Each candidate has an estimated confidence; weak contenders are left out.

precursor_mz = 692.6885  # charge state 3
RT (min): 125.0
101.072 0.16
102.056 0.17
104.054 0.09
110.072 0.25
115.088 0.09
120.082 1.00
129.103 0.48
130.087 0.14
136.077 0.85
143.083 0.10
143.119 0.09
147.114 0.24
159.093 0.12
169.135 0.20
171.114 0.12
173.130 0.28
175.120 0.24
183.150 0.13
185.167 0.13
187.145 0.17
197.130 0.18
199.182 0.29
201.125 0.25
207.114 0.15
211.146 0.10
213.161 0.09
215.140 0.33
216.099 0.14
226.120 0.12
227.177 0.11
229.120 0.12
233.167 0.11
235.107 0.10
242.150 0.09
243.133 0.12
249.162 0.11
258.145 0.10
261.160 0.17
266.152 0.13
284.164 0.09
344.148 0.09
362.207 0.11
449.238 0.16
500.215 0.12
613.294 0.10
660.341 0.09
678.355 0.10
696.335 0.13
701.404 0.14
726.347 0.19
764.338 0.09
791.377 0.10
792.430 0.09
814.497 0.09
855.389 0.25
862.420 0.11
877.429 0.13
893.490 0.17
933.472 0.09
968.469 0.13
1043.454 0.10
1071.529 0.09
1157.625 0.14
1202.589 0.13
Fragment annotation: 147.11 y1+, 261.16 y2+, 362.21 y3+, 449.24 y4+, 726.35 y6+, 855.39 y7+, 968.47 y8+, 1202.59 y10+, 215.14 b2+, 678.36 b6+, 129.10 y1-H2O+, 130.09 y1-NH3+, 197.13 b2-H2O+, 660.34 b6-H2O+, 187.15 a2+, 266.15 internal PVS-H2O, 284.16 internal PVS, 102.06 immonium E, 120.08 immonium F, 136.08 immonium Y
Call: LTNSVYPVSFLENYSTNK
Assignment confidence: high
Competing matches: nothing close
Theoretical neutral mass: 2075.0211 Da; Share of listed intensity explained: 47%; Bond coverage: 10 of 17; Protein's organism: Candida albicans

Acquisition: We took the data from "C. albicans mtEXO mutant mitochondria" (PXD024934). Sample organism: Candida albicans. Sample conditions: material: isolated mitochondria; extract: FASP trypsin digest. Digestion of the proteins employed trypsin. Mass spectrometer: LTQ Orbitrap Elite. Fragmentation method: HCD.